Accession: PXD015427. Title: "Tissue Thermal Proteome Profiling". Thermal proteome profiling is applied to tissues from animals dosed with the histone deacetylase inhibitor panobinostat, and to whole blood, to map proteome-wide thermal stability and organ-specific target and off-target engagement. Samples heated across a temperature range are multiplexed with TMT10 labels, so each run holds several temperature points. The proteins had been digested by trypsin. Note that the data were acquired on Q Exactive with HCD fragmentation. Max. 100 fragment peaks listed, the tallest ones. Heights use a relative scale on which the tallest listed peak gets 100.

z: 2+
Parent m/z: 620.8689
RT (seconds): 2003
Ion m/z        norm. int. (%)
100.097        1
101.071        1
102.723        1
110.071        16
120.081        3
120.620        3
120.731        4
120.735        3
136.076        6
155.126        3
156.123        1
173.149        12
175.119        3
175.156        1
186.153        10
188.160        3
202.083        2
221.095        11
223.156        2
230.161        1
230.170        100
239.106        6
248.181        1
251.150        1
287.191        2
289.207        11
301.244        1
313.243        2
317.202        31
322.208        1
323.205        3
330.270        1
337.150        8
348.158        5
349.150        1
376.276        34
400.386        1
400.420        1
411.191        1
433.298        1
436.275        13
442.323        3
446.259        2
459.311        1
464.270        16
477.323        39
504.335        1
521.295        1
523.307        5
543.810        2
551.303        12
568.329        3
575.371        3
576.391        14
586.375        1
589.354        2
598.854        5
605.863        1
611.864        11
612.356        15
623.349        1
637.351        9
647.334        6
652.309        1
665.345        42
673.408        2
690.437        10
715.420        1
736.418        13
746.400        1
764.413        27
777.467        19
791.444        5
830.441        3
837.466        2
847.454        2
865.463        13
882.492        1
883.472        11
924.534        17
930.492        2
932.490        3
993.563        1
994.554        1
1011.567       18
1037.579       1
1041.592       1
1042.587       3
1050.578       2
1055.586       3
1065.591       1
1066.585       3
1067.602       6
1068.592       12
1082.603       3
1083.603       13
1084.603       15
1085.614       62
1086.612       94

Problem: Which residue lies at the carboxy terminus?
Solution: K, that is, lysine.

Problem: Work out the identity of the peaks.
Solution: imm F at 120.081; intact tag at 230.170; a1 at 289.207; b1 at 317.202; internal-FSN at 349.150; y1 at 376.276; a2 at 436.275; b2-H2O at 446.259; y2-H2O at 459.311; b2 at 464.270; y2 at 477.323; a3 at 523.307; b3 at 551.303; y3 at 576.391; precursor-H2O 2+ at 611.864; precursor-NH3 2+ at 612.356; a4 at 637.351; b4-H2O at 647.334; b4 at 665.345; y4-NH3 at 673.408; y4 at 690.437; a5 at 736.418; b5-H2O at 746.400; b5 at 764.413; y5 at 777.467; a6 at 837.466; b6-H2O at 847.454; b6 at 865.463; y6 at 924.534

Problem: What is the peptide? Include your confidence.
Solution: {"(tmt)-SFSNVTK(tmt)": 0.99}

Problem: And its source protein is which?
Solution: Activating signal cointegrator 1 complex subunit 3 (Ascc3, F1LPQ2), residues 12 to 18; number of other genes with the same peptide: 2.

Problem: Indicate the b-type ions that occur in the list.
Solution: b1, b2, b3, b4, b5 and b6.